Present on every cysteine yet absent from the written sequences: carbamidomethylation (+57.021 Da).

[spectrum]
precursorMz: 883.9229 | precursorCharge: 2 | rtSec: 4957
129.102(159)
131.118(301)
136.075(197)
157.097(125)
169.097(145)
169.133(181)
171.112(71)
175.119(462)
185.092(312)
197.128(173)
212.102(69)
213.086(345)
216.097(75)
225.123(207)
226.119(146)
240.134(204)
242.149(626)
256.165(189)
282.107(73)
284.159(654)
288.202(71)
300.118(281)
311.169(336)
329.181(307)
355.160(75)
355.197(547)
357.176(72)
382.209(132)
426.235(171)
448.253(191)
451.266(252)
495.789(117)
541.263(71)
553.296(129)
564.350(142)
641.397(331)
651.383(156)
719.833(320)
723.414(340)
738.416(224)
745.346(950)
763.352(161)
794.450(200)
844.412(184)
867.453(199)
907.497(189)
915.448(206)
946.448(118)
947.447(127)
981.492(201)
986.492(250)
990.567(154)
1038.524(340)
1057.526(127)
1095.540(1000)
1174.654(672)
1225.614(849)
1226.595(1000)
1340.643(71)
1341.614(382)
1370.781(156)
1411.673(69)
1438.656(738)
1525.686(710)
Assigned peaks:
175.119	y1 +R
288.202	y2 +L
451.266	y3 +Y
564.350	y4 +I
651.383	y5 +S
738.416	y6 +S
867.453	y7 +E
981.492	y8 +N
1038.524	y9 +G
1095.540	y10 +G
1226.595	y11 +M
1341.614	y12 +D
1438.656	y13 +P
719.833	y13++
1525.686	y14 +S
763.352	y14++
242.149	b2 +LQ
329.181	b3 +S
426.235	b4 +P
541.263	b5 +D
225.123	b2-NH3
311.169	b3-H2O
157.097	int(SP-CO)
185.092	int(SP)
213.086	int(PD)
216.097	int(QS)
282.107	int(SPD-H2O)
300.118	int(SPD)
136.075	imm(Y)
Assignment: LQSPDMGGNESSIYLR
ID confidence: firm
Other candidates: nothing close
Mods: none
Molecular formula: C74H119N21O27S
Cleavages seen: 14 of 15
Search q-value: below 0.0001
Protein match: Pituitary adenylate cyclase-activating polypeptide type I receptor (Adcyap1r1, Q6NXJ9)
Position in protein: 335-350
Species: Mus musculus

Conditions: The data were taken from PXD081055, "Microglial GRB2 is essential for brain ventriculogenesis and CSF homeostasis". The sample was prepared from Mus musculus. The study asks how loss of the adaptor protein GRB2 in microglia affects brain development and cerebrospinal fluid homeostasis. Whole brains from control (Grb2 fl/fl) mice and hydrocephalic mice with microglia-specific Grb2 deletion (Cx3cr1-Cre Grb2 fl/fl) were compared by label-free proteomics. Sample conditions: material: whole brain; genotype: wild type (Grb2 fl/fl control). Enzyme used for proteolysis: trypsin. Tandem mass spectra were obtained on Q Exactive Plus by means of HCD fragmentation.